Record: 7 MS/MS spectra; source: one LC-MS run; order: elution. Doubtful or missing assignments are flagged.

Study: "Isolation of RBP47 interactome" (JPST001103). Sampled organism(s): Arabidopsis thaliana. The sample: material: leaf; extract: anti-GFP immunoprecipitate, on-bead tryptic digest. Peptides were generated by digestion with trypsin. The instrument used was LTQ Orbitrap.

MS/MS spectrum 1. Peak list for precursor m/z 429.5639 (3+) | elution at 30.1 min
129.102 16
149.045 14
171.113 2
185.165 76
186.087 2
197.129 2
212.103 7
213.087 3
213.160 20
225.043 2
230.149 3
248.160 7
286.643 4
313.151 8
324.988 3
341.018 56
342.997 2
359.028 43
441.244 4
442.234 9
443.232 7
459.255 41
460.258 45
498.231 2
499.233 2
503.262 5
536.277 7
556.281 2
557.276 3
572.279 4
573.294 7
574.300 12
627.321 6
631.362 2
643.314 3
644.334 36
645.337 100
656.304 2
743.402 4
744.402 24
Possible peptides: {"SKPDVEKPMQK": "90%"}
Peak annotations:
129.102 16 y1-H2O
149.045 14 unknown
171.113 2 unknown
185.165 76 unknown
186.087 2 unknown
197.129 2 unknown
212.103 7 unknown
213.087 3 unknown
213.160 20 unknown
225.043 2 unknown
230.149 3 unknown
248.160 7 unknown
286.643 4 unknown
313.151 8 unknown
324.988 3 unknown
341.018 56 unknown
342.997 2 unknown
359.028 43 unknown
441.244 4 b8++
442.234 9 unknown
443.232 7 unknown
459.255 41 unknown
460.258 45 unknown
498.231 2 unknown
499.233 2 unknown
503.262 5 y4
536.277 7 y9++
556.281 2 unknown
557.276 3 unknown
572.279 4 unknown
573.294 7 unknown
574.300 12 unknown
627.321 6 unknown
631.362 2 y5
643.314 3 unknown
644.334 36 unknown
645.337 100 unknown
656.304 2 unknown
743.402 4 unknown
744.402 24 unknown

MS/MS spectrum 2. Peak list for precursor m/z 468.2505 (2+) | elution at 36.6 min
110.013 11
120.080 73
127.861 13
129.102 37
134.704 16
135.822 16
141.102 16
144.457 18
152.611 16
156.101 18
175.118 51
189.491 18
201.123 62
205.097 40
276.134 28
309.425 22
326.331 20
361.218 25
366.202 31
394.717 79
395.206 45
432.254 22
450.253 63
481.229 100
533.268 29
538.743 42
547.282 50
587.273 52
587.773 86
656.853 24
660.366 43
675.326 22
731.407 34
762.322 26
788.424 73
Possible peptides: {"FGALDKER": "99%"}
Peak annotations:
110.013 11 unknown
120.080 73 imm. F
127.861 13 unknown
129.102 37 unknown
134.704 16 unknown
135.822 16 unknown
141.102 16 unknown
144.457 18 unknown
152.611 16 unknown
156.101 18 unknown
175.118 51 y1
189.491 18 unknown
201.123 62 unknown
205.097 40 b2
276.134 28 b3
309.425 22 unknown
326.331 20 unknown
361.218 25 unknown
366.202 31 y6++
394.717 79 y7++
395.206 45 unknown
432.254 22 y3
450.253 63 unknown
481.229 100 unknown
533.268 29 unknown
538.743 42 unknown
547.282 50 y4
587.273 52 unknown
587.773 86 unknown
656.853 24 unknown
660.366 43 y5
675.326 22 unknown
731.407 34 y6
762.322 26 unknown
788.424 73 y7

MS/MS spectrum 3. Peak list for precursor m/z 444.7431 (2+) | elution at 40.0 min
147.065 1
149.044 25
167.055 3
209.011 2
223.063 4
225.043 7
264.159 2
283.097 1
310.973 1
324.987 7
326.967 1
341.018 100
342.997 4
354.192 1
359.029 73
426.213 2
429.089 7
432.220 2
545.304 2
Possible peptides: {"ETIIQER": "90%"}
Peak annotations:
147.065 1 unknown
149.044 25 unknown
167.055 3 unknown
209.011 2 unknown
223.063 4 unknown
225.043 7 unknown
264.159 2 unknown
283.097 1 unknown
310.973 1 unknown
324.987 7 unknown
326.967 1 unknown
341.018 100 unknown
342.997 4 unknown
354.192 1 unknown
359.029 73 unknown
426.213 2 unknown
429.089 7 unknown
432.220 2 y3
545.304 2 y4

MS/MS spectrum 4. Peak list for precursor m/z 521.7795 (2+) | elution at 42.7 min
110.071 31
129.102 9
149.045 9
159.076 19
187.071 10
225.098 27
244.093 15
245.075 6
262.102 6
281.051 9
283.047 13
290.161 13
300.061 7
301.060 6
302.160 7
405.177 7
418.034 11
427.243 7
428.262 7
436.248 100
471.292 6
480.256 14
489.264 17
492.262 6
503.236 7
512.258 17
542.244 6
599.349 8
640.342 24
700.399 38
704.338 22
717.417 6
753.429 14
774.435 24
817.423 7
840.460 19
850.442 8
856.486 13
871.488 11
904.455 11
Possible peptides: {"DAGVTQGLGPK": "99%"}
Peak annotations:
110.071 31 unknown
129.102 9 y1-H2O
149.045 9 unknown
159.076 19 a2
187.071 10 b2
225.098 27 unknown
244.093 15 b3
245.075 6 unknown
262.102 6 unknown
281.051 9 unknown
283.047 13 unknown
290.161 13 unknown
300.061 7 unknown
301.060 6 unknown
302.160 7 unknown
405.177 7 unknown
418.034 11 unknown
427.243 7 unknown
428.262 7 unknown
436.248 100 unknown
471.292 6 y5
480.256 14 unknown
489.264 17 unknown
492.262 6 unknown
503.236 7 unknown
512.258 17 unknown
542.244 6 unknown
599.349 8 y6
640.342 24 unknown
700.399 38 y7
704.338 22 unknown
717.417 6 unknown
753.429 14 unknown
774.435 24 unknown
817.423 7 unknown
840.460 19 unknown
850.442 8 unknown
856.486 13 y9
871.488 11 unknown
904.455 11 unknown

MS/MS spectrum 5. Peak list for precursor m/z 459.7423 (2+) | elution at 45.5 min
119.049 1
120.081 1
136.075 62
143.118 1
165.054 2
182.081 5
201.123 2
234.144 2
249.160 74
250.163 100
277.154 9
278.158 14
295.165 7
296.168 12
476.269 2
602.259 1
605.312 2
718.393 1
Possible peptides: {"EALEELSK": "90%"}
Peak annotations:
119.049 1 unknown
120.081 1 unknown
136.075 62 unknown
143.118 1 unknown
165.054 2 unknown
182.081 5 unknown
201.123 2 unknown
234.144 2 y2
249.160 74 unknown
250.163 100 unknown
277.154 9 unknown
278.158 14 unknown
295.165 7 unknown
296.168 12 unknown
476.269 2 y4
602.259 1 unknown
605.312 2 y5
718.393 1 y6

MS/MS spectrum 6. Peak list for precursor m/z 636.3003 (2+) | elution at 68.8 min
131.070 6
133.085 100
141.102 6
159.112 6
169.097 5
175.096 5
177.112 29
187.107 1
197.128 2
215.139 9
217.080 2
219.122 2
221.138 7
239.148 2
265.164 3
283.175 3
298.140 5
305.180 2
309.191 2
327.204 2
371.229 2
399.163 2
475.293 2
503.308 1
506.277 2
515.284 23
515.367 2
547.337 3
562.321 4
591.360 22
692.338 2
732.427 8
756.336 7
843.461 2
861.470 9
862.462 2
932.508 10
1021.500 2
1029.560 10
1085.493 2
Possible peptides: {"SVSSPFM(ox)NTASK": "60%"}
Peak annotations:
131.070 6 unknown
133.085 100 unknown
141.102 6 unknown
159.112 6 a2
169.097 5 b2-H2O
175.096 5 unknown
177.112 29 unknown
187.107 1 b2
197.128 2 unknown
215.139 9 unknown
217.080 2 unknown
219.122 2 unknown
221.138 7 unknown
239.148 2 unknown
265.164 3 unknown
283.175 3 unknown
298.140 5 unknown
305.180 2 y3
309.191 2 unknown
327.204 2 unknown
371.229 2 unknown
399.163 2 unknown
475.293 2 unknown
503.308 1 unknown
506.277 2 unknown
515.284 23 unknown
515.367 2 unknown
547.337 3 unknown
562.321 4 unknown
591.360 22 unknown
692.338 2 unknown
732.427 8 unknown
756.336 7 unknown
843.461 2 unknown
861.470 9 unknown
862.462 2 unknown
932.508 10 unknown
1021.500 2 y10-CH4SO
1029.560 10 unknown
1085.493 2 y10

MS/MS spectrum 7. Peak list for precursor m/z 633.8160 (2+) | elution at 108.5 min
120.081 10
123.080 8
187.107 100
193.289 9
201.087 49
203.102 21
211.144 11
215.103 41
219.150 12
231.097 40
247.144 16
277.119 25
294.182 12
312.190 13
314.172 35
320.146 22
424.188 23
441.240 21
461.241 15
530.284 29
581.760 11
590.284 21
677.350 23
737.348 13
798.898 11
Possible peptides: {"DVVFEFPITEA": "99%"}
Peak annotations:
120.081 10 imm. F
123.080 8 unknown
187.107 100 a2
193.289 9 unknown
201.087 49 y2-H2O
203.102 21 int. TE-CO
211.144 11 int. PI
215.103 41 b2
219.150 12 int. VF-CO
231.097 40 int. TE
247.144 16 int. VF
277.119 25 int. FE
294.182 12 int. PIT-H2O
312.190 13 int. PIT
314.172 35 b3
320.146 22 y3
424.188 23 int. FEF
441.240 21 unknown
461.241 15 b4
530.284 29 y5
581.760 11 unknown
590.284 21 b5
677.350 23 y6
737.348 13 b6
798.898 11 unknown